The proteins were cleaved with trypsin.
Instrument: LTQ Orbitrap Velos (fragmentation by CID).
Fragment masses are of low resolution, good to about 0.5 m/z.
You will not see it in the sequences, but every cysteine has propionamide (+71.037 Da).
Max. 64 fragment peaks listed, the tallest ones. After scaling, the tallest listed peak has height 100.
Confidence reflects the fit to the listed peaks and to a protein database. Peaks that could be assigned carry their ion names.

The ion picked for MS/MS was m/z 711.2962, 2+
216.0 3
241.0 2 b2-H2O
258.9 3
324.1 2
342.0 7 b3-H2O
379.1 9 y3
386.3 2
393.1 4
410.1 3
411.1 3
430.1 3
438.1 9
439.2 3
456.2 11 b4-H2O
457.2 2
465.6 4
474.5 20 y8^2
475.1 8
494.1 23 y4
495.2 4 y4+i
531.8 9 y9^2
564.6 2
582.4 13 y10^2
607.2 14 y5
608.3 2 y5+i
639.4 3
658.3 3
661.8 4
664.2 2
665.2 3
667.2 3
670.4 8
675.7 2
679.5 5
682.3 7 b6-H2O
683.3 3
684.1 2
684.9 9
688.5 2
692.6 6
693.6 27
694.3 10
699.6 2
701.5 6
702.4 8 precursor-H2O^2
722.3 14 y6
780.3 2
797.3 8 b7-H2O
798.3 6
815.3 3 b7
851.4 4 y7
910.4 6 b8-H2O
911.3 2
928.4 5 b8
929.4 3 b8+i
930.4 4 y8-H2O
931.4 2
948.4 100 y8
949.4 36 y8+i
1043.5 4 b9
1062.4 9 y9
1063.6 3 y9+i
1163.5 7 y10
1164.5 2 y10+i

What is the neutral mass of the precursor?
Result 1420.578 Da; calc: (m/z − 1.00728) × 2.

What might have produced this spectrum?
  EETNPEDIDGM[+15.9949]R: firm

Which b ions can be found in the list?
b7, b8 and b9.

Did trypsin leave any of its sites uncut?
None were missed.